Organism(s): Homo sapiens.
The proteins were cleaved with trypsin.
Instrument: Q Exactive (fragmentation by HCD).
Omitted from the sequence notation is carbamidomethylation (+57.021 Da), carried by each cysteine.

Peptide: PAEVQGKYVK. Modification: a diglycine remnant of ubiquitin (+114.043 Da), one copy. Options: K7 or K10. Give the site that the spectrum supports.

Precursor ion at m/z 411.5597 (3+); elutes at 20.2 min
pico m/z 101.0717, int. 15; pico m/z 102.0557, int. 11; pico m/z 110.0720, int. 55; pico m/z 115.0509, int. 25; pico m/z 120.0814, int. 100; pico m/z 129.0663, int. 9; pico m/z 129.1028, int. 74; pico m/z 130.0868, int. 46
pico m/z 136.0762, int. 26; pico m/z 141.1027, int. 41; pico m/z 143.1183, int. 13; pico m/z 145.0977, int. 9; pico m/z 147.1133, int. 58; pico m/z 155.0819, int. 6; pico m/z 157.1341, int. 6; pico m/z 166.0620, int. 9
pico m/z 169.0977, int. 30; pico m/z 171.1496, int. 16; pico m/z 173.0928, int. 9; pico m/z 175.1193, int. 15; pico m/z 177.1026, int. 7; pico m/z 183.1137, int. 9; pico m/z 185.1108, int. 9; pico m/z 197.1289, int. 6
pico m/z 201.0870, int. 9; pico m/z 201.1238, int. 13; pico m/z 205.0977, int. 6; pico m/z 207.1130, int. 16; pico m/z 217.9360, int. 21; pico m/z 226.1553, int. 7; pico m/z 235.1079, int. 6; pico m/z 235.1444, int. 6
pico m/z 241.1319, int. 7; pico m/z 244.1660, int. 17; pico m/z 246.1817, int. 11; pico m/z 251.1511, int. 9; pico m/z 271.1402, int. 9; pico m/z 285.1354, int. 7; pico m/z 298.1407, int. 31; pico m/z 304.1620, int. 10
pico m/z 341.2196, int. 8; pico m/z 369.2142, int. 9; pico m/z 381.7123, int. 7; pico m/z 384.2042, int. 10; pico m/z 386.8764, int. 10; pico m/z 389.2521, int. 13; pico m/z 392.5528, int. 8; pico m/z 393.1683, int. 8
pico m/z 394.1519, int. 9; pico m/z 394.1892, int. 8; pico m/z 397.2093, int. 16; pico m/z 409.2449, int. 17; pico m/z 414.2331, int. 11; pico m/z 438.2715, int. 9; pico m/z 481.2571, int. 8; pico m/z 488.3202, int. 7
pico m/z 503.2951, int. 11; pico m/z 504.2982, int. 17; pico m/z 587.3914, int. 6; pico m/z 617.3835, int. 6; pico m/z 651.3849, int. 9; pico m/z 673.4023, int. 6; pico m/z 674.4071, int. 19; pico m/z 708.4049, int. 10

A modification at K7 accounts for y1 at 147.1133, y2 at 246.1817 and y3 at 409.2449, whereas one at K10 does not. The modified site is K7, giving PAEVQGK(gg)YVK.

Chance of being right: 99%
Identified fragments: 129.1028: y1-H2O | 147.1133: y1 | 130.0868: y1-NH3 | 141.1027: a2 | 298.1407: b3 | 169.0977: b2 | 136.0762: Imm-Y | 409.2449: y3 | 397.2093: b4 | 101.0717: Imm-Q | 246.1817: y2 | 102.0557: Imm-E | 708.4049: y5 | 651.3849: y4 | 369.2142: a4